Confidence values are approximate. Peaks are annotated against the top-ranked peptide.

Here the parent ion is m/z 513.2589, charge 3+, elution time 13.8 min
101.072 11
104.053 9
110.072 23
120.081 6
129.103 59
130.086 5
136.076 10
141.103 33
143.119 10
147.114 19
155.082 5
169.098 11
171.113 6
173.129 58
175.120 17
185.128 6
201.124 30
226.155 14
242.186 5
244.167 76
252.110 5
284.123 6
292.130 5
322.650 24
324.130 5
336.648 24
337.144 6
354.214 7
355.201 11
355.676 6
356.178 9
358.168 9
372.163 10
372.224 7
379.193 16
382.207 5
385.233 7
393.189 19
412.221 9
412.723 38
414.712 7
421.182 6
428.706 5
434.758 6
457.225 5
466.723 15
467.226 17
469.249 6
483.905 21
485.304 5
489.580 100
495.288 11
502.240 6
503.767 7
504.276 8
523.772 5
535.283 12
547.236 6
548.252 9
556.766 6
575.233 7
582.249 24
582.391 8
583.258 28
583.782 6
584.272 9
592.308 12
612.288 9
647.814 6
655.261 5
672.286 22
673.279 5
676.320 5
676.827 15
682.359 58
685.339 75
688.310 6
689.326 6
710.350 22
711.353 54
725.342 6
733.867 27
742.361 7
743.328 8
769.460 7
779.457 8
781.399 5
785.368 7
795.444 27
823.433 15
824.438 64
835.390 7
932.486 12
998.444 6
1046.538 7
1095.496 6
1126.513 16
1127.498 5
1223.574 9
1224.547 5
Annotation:
ion	m/z
y1	147.114
y2	244.167
y3	372.224
y4	535.283
y5	682.359
y6	795.444
y7	932.486
y8	1046.538
y8(2+)	523.772
y9(2+)	592.308
y11(2+)	685.339
y11(3+)	457.225
y12(2+)	733.867
y12(3+)	489.580
b2	169.098
b7	743.328
b7(2+)	372.163
b8(2+)	428.706
b9(2+)	502.240
b10(2+)	583.782
b11(2+)	647.814
y1-H2O	129.103
y1-NH3	130.086
y2-H2O	226.155
y3-H2O	354.214
y3-NH3	355.201
y11-H2O(2+)	676.320
y11-NH3(2+)	676.827
y12-NH3(2+)	725.342
a2	141.103
int. PGE	284.123
int. GEH	324.130
int. PGEH	421.182
int. PGEHNH	672.286
immonium Q	101.072
immonium H	110.072
immonium F	120.081
immonium Y	136.076
Best match: APGEHNHLFYQPK
Probability correct: 0.99
Modified residues: none
Elemental formula: C71H100N20O19
Monoisotopic mass: 1536.7474 Da
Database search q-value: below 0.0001
Species: Nitratidesulfovibrio vulgaris
Precursor neutral mass: 1536.755 Da
Stretches of unproven order: G3-E4

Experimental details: Species listed for the study: Nitratidesulfovibrio vulgaris str. Hildenborough and Methanococcus maripaludis S2. Recorded for this sample: material: whole cells; medium: CCMA medium, anaerobic, 37 °C; time: stationary phase. enzyme=trypsin. Spectra were acquired by HCD fragmentation; the instrument was Orbitrap Exploris 480.